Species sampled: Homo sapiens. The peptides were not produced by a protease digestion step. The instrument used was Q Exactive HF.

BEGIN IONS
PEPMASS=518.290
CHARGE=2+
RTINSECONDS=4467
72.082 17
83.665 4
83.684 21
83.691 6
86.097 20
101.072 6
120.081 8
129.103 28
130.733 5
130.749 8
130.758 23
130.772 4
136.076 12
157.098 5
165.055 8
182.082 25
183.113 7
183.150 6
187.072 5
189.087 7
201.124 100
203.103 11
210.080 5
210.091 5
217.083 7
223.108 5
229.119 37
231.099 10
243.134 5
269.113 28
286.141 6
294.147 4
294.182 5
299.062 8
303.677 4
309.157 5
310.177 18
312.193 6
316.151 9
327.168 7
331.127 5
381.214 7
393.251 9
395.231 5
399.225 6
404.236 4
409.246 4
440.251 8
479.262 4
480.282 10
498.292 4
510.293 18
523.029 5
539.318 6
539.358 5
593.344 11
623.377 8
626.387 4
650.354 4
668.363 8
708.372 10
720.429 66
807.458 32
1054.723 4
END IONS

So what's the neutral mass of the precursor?
1034.565 Da, obtained as 2 × (m/z − 1.00728).

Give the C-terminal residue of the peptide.
Y (tyrosine).

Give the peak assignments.
182.082 y(1)+ +Y, 310.177 y(2)+ +K, 409.246 y(3)+ +V, 510.293 y(4)+ +T, 623.377 y(5)+ +I, 312.193 y(5)++, 720.429 y(6)+ +P, 807.458 y(7)+ +S, 404.236 y(7)++, 229.119 b(2)+ +DL, 316.151 b(3)+ +S, 303.677 y(5)-NH3++, 395.231 y(7)-H2O++, 201.124 a(2)+, 399.225 SPIT internal, 539.358 PITVK internal, 72.082 imm(V), 86.097 imm(L/I), 136.076 imm(Y)

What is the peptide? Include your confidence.
DLSPITVKY (confidence 0.99)

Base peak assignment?
m/z 201.124 is labelled a(2)+, which refers to the first 2 residues (DL), charge 1+, minus CO.

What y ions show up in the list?
y1, y2, y3, y4, y5, y6 and y7.